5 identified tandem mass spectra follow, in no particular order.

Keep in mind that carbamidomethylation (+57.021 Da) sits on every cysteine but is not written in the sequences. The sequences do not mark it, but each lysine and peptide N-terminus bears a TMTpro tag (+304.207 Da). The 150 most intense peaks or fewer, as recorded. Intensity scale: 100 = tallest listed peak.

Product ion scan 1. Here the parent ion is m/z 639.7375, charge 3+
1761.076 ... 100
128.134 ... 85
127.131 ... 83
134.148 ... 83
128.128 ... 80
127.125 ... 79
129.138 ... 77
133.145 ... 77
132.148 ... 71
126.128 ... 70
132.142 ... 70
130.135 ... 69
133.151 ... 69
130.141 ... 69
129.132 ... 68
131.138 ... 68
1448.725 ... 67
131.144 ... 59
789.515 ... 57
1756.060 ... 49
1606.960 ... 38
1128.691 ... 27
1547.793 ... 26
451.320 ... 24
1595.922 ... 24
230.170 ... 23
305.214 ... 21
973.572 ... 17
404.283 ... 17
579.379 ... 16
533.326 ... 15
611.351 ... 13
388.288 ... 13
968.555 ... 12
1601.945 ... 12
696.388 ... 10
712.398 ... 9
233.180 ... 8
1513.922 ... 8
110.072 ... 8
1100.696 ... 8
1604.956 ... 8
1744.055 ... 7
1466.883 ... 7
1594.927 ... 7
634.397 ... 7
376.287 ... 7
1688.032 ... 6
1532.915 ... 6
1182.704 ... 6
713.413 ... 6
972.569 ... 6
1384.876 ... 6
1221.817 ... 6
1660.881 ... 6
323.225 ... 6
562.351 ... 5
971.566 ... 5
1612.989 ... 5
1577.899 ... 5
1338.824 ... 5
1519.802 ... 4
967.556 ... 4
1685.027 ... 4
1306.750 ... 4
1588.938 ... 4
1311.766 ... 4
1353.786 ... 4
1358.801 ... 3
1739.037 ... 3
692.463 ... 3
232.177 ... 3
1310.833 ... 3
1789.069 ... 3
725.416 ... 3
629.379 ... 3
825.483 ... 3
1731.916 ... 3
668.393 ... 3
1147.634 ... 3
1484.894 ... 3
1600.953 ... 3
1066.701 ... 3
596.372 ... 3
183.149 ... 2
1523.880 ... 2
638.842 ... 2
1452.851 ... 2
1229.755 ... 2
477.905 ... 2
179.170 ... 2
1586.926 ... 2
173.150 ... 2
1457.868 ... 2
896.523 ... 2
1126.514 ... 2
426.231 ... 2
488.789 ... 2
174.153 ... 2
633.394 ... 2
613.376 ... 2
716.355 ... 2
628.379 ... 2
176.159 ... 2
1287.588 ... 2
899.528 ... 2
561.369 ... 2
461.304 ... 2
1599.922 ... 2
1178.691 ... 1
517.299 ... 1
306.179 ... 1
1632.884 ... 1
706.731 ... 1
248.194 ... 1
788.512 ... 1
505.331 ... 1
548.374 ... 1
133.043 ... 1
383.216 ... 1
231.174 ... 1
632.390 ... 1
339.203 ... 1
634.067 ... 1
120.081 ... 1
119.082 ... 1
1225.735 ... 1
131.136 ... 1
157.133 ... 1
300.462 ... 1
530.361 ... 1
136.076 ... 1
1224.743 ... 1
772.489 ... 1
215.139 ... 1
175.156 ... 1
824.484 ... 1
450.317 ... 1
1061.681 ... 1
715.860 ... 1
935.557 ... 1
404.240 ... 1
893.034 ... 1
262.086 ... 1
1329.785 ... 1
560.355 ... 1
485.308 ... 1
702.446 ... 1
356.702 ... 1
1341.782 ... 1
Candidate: VEYKPIQK (99%)
Mass error: -0.5 ppm | Cleavages seen: 7 of 7 | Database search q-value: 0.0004 | From protein: Pyruvate carboxylase (PC, A0A9F5MVU1) | Residues whose order the peaks leave open: none
Identified fragments: reporter ion at 128.134; reporter ion at 127.131; reporter ion at 134.148; reporter ion at 128.128; reporter ion at 127.125; reporter ion at 129.138; reporter ion at 133.145; reporter ion at 132.148; reporter ion at 126.128; reporter ion at 132.142; reporter ion at 130.135; reporter ion at 133.151; reporter ion at 130.141; reporter ion at 129.132; reporter ion at 131.138; reporter ion at 131.144; y4 at 789.515; b4 at 1128.691; y1 at 451.320; whole tag at 305.214; b1 at 404.283; y2 at 579.379; b2 at 533.326; b3 at 696.388; y7 at 1513.922; a4 at 1100.696; b7 at 1466.883; a1 at 376.287; y6 at 1384.876; y5 at 1221.817; y2-NH3 at 562.351; b6 at 1338.824; y3 at 692.463; a6 at 1310.833; internal-EYK at 725.416; a3 at 668.393; b5^2 at 613.376; y2-H2O at 561.369; a2 at 505.331; internal-PIQ at 339.203; p-NH3^3 at 634.067; b5 at 1225.735; reporter ion at 131.136; imm Y at 136.076; y4-NH3 at 772.489

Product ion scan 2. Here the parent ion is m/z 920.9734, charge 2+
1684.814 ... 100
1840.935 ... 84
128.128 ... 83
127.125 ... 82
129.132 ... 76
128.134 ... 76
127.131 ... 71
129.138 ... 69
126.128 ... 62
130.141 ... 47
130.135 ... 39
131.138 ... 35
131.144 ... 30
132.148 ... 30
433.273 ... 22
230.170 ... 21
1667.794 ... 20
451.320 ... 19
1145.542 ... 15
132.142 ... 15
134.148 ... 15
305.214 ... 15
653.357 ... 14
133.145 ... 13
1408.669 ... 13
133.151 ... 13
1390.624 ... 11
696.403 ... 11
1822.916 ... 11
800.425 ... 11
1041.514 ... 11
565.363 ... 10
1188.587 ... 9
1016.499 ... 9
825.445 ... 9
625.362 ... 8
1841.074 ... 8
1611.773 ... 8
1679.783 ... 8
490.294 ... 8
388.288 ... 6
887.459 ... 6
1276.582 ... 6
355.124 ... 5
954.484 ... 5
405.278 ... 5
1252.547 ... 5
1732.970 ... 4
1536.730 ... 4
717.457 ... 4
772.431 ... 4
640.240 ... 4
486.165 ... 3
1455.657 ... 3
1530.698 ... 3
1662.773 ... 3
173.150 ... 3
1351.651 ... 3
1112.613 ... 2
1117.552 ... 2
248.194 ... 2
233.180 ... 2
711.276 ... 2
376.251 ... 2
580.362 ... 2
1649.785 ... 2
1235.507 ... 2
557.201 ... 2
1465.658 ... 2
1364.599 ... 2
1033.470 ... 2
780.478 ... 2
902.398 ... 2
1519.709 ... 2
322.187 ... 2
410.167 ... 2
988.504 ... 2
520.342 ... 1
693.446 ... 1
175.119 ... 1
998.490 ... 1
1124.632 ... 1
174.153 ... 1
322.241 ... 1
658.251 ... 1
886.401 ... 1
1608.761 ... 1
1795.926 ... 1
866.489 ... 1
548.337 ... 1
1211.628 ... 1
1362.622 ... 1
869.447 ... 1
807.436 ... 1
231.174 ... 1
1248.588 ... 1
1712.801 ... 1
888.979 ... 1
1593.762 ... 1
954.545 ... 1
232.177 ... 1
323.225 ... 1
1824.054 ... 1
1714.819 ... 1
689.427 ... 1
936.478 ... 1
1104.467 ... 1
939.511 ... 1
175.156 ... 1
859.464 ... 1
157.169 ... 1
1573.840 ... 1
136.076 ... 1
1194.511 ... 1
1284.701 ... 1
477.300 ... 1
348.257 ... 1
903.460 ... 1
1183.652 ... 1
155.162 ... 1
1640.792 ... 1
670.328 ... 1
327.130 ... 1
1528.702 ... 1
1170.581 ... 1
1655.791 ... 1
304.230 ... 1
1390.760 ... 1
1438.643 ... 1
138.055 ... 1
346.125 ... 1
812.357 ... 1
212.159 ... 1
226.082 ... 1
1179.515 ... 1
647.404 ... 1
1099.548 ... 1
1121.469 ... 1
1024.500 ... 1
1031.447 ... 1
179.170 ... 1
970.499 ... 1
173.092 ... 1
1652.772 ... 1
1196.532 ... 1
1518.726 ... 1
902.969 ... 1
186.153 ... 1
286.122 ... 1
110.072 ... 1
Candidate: QGYFSEEMNK (99%)
Mass error: +0.0 ppm | Cleavages seen: 9 of 9 | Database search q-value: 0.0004 | From protein: Plectin isoform X1 (LOC103048428, A0A9F3QTW4) | Residues whose order the peaks leave open: none
Identified fragments: p at 1840.935; reporter ion at 128.128; reporter ion at 127.125; reporter ion at 129.132; reporter ion at 128.134; reporter ion at 127.131; reporter ion at 129.138; reporter ion at 126.128; reporter ion at 130.141; reporter ion at 130.135; reporter ion at 131.138; reporter ion at 131.144; reporter ion at 132.148; b1 at 433.273; y1 at 451.320; b7 at 1145.542; reporter ion at 132.142; reporter ion at 134.148; whole tag at 305.214; b3 at 653.357; reporter ion at 133.145; y9 at 1408.669; reporter ion at 133.151; b9 at 1390.624; y3 at 696.403; b4 at 800.425; y6 at 1041.514; y2 at 565.363; y7 at 1188.587; b6 at 1016.499; y4 at 825.445; a3 at 625.362; b2 at 490.294; b5 at 887.459; b8 at 1276.582; y5 at 954.484; a1 at 405.278; a4 at 772.431; y8 at 1351.651; a7 at 1117.552; a6 at 988.504; b6-H2O at 998.490; y2-NH3 at 548.337; a9 at 1362.622; b5-H2O at 869.447; y4-H2O at 807.436; a8 at 1248.588; y5-H2O at 936.478; a5 at 859.464; imm Y at 136.076; y7-H2O at 1170.581; internal-SEE at 346.125; y6-NH3 at 1024.500

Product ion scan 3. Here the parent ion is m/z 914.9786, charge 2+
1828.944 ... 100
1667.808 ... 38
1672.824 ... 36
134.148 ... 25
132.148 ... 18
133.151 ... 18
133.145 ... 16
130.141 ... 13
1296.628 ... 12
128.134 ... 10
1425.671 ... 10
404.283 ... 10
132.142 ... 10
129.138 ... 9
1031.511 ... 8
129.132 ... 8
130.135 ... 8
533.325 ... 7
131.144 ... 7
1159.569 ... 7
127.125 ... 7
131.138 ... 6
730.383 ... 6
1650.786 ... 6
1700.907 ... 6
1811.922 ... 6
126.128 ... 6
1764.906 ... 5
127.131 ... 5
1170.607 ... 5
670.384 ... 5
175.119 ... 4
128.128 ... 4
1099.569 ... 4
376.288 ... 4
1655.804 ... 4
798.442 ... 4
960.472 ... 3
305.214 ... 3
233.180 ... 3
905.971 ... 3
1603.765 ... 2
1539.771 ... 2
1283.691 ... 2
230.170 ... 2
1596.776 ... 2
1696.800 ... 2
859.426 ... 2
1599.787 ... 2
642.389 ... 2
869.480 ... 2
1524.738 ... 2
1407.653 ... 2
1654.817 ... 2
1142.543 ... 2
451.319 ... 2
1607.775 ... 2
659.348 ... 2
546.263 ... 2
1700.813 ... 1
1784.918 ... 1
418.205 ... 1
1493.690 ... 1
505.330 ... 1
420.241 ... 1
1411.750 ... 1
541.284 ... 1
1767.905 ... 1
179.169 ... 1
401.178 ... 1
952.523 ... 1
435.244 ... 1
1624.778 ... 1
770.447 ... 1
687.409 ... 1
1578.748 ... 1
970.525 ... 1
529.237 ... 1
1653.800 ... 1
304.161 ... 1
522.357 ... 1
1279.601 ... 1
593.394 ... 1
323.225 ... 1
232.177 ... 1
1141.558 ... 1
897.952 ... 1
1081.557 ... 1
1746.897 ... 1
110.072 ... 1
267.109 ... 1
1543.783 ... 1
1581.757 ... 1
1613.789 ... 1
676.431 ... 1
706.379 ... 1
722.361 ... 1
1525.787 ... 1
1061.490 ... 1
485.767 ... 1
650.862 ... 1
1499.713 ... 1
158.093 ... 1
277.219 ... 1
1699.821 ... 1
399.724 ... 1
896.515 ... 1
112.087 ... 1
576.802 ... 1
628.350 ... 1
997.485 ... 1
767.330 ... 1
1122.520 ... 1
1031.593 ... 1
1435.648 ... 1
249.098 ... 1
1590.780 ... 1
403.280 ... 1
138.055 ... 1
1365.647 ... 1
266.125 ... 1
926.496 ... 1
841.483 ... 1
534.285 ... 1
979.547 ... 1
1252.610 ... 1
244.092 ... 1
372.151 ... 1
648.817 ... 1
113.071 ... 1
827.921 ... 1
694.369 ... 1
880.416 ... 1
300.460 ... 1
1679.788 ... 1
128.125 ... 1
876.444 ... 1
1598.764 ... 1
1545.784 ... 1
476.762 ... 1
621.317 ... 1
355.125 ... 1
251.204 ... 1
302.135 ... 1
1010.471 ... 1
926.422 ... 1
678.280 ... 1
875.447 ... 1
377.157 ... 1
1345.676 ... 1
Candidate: VEHQATEALQNER (99%)
Mass error: +1.5 ppm | Cleavages seen: 12 of 12 | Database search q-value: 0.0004 | From protein: RING-type E3 ubiquitin transferase (TRIM72, A0A9F5J0R4) | Residues whose order the peaks leave open: none
Identified fragments: p at 1828.944; reporter ion at 134.148; reporter ion at 132.148; reporter ion at 133.151; reporter ion at 133.145; reporter ion at 130.141; y11 at 1296.628; reporter ion at 128.134; y12 at 1425.671; b1 at 404.283; reporter ion at 132.142; reporter ion at 129.138; y9 at 1031.511; reporter ion at 129.132; reporter ion at 130.135; b2 at 533.325; reporter ion at 131.144; y10 at 1159.569; reporter ion at 127.125; reporter ion at 131.138; y6 at 730.383; reporter ion at 126.128; reporter ion at 127.131; b8 at 1170.607; b3 at 670.384; y1 at 175.119; reporter ion at 128.128; b7 at 1099.569; a1 at 376.288; b4 at 798.442; y8 at 960.472; whole tag at 305.214; p-H2O^2 at 905.971; b9 at 1283.691; y7 at 859.426; a3 at 642.389; b5 at 869.480; y12-H2O at 1407.653; y10-NH3 at 1142.543; y5 at 659.348; y4 at 546.263; y3 at 418.205; a2 at 505.330; b10 at 1411.750; b7-H2O^2 at 541.284; y3-NH3 at 401.178; b6-H2O at 952.523; a4 at 770.447; b6 at 970.525; y4-NH3 at 529.237; y2 at 304.161; y11-NH3 at 1279.601; y10-H2O at 1141.558; b7-H2O at 1081.557; imm H at 110.072; b10^2 at 706.379; b11 at 1525.787; b6^2 at 485.767; y1-NH3 at 158.093; imm R-NH3 at 112.087; b8-H2O^2 at 576.802; a5 at 841.483; internal-QNE at 372.151; y11^2 at 648.817; b12^2 at 827.921; reporter ion at 128.125; b6-H2O^2 at 476.762; internal-ATE at 302.135

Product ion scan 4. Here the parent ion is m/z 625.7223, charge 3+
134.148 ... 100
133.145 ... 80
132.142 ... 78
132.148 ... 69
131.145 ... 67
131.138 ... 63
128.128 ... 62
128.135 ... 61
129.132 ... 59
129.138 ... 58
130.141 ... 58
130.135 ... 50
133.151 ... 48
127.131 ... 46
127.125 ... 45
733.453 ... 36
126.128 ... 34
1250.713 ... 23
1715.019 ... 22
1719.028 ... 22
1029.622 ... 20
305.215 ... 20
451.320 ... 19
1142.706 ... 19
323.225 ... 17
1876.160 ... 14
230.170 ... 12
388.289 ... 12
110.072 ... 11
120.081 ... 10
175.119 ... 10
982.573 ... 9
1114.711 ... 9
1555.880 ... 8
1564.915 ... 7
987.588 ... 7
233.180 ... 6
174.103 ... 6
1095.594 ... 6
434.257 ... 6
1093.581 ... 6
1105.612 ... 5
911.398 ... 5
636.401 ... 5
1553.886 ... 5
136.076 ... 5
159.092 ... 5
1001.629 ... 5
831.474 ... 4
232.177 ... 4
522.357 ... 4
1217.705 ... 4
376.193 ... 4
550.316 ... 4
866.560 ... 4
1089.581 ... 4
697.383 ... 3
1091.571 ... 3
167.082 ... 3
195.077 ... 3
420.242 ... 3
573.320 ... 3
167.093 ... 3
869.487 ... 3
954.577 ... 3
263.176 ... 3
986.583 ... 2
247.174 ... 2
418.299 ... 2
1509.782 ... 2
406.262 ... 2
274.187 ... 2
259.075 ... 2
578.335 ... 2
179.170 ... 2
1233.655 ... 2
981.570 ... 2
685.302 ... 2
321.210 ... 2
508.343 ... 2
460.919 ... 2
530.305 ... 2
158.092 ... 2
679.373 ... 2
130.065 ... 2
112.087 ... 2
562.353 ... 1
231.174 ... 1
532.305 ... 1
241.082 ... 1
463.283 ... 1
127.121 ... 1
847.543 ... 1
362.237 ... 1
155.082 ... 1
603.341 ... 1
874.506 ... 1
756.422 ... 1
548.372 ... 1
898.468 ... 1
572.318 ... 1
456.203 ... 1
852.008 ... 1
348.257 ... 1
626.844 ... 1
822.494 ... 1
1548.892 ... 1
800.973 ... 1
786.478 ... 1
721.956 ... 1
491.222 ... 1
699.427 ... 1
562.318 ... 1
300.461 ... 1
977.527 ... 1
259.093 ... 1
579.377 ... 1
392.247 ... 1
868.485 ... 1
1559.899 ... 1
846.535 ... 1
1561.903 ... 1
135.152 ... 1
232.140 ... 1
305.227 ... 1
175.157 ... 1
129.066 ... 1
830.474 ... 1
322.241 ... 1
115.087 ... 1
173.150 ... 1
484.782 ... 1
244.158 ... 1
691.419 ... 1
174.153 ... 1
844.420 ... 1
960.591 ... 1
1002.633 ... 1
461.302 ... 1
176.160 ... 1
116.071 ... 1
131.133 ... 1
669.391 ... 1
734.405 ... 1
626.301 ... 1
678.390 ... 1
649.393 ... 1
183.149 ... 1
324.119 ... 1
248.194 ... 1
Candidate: EKYLPGQK (99%)
Mass error: +0.2 ppm | Cleavages seen: 7 of 7 | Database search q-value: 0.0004 | From protein: Complement factor H-like (LOC103068221, A0A9F2REF0) | Residues whose order the peaks leave open: none
Identified fragments: reporter ion at 134.148; reporter ion at 133.145; reporter ion at 132.142; reporter ion at 132.148; reporter ion at 131.145; reporter ion at 131.138; reporter ion at 128.128; reporter ion at 128.135; reporter ion at 129.132; reporter ion at 129.138; reporter ion at 130.141; reporter ion at 130.135; reporter ion at 133.151; reporter ion at 127.131; reporter ion at 127.125; y4 at 733.453; reporter ion at 126.128; b3 at 1029.622; whole tag at 305.215; y1 at 451.320; b4 at 1142.706; a4 at 1114.711; b1 at 434.257; y3 at 636.401; imm Y at 136.076; a3 at 1001.629; b2 at 866.560; a1 at 406.262; y2-NH3 at 562.353; reporter ion at 127.121; y2 at 579.377; y5 at 846.535; reporter ion at 135.152; a3 iso1 at 1002.633; reporter ion at 131.133

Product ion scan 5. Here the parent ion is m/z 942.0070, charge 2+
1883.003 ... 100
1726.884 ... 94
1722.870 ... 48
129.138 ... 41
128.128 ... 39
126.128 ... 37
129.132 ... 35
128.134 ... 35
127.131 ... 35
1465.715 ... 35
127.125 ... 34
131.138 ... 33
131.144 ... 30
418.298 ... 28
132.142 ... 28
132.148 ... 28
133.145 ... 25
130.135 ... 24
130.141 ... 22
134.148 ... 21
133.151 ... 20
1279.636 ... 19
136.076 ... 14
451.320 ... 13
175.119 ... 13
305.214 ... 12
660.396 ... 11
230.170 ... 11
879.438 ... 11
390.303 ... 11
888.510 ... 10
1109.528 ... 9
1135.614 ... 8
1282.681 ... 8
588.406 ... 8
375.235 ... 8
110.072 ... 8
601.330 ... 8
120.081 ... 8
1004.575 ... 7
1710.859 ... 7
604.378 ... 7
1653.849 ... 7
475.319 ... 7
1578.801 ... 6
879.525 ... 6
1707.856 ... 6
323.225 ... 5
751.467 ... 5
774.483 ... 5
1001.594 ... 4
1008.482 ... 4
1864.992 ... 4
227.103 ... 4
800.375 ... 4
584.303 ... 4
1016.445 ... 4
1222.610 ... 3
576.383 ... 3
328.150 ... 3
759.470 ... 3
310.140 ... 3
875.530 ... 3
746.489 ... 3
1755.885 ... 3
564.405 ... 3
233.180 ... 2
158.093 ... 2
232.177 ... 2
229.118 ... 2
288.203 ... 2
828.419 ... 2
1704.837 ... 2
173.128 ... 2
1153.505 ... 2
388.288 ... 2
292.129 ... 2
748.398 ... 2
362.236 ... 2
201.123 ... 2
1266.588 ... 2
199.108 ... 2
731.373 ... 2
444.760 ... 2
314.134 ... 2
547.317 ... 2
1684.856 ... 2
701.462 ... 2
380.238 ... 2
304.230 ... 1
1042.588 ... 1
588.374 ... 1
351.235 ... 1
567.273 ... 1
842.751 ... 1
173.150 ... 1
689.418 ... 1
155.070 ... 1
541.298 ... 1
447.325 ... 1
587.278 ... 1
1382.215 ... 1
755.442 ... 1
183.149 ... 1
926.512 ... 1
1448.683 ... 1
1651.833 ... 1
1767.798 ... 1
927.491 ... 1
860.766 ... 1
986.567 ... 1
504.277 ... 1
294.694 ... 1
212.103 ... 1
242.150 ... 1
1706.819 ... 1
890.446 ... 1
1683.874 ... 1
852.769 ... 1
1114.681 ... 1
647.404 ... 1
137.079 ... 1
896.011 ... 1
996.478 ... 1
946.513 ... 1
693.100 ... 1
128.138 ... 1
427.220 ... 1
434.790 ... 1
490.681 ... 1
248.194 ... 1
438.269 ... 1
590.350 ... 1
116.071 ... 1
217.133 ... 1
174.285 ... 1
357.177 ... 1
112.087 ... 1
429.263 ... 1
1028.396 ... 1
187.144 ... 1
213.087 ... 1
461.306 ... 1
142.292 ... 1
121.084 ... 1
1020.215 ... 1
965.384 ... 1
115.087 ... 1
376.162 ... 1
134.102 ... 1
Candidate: LWGLTEMFPESLR (99%)
Mass error: +0.6 ppm | Cleavages seen: 12 of 12 | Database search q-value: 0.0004 | From protein: Mitochondrial import receptor subunit TOM22 homolog (TOMM22, A0A9F2RAW2) | Residues whose order the peaks leave open: none
Identified fragments: p at 1883.003; reporter ion at 129.138; reporter ion at 128.128; reporter ion at 126.128; reporter ion at 129.132; reporter ion at 128.134; reporter ion at 127.131; y12 at 1465.715; reporter ion at 127.125; reporter ion at 131.138; reporter ion at 131.144; b1 at 418.298; reporter ion at 132.142; reporter ion at 132.148; reporter ion at 133.145; reporter ion at 130.135; reporter ion at 130.141; reporter ion at 134.148; reporter ion at 133.151; y11 at 1279.636; y1 at 175.119; whole tag at 305.214; y7 at 879.438; a1 at 390.303; y9 at 1109.528; b7 at 1135.614; b8 at 1282.681; y3 at 375.235; y5 at 601.330; imm F at 120.081; b6 at 1004.575; b2 at 604.378; b4 at 774.483; y8 at 1008.482; y5-NH3 at 584.303; y10 at 1222.610; a2 at 576.383; b5 at 875.530; a4 at 746.489; y1-NH3 at 158.093; y2 at 288.203; y6 at 748.398; y6-NH3 at 731.373; internal-PES at 314.134; y12-NH3 at 1448.683; b6-H2O at 986.567; y4 at 504.277; reporter ion at 128.138; internal-PESL at 427.220; imm R-NH3 at 112.087; imm F iso1 at 121.084

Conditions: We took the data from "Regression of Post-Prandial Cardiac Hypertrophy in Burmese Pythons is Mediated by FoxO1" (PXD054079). Sample organism: Python bivittatus. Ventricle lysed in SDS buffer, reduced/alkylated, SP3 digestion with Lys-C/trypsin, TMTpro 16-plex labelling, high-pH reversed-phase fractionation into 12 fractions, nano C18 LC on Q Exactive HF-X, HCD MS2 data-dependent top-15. Digestion was done with trypsin. Instrument | Q Exactive HF-X. Fragment m/z values are singly charged equivalents where a charge could be assigned, and as recorded otherwise.